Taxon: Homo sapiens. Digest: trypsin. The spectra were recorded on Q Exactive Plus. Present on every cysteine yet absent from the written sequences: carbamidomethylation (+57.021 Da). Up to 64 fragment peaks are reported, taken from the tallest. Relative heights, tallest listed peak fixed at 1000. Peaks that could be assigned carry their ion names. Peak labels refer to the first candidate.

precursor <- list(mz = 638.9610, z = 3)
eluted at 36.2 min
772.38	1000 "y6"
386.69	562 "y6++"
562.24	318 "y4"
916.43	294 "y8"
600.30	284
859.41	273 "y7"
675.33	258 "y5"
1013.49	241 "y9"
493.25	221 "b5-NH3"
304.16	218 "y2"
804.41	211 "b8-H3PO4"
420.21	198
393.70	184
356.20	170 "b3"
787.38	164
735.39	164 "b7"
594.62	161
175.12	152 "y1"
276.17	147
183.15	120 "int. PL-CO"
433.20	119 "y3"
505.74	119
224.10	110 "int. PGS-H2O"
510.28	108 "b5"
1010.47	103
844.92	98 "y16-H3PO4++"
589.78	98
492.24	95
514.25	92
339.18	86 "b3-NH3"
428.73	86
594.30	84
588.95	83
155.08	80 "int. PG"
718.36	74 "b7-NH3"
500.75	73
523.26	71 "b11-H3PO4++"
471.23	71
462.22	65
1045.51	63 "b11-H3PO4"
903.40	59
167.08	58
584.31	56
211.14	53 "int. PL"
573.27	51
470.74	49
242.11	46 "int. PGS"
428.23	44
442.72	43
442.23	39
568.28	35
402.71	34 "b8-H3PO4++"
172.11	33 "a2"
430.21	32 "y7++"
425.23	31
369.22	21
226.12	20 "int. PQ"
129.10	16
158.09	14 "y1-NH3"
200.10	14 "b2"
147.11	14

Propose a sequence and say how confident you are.
QARPGPQS(ph)PGSPLEEER
Match probability: 99%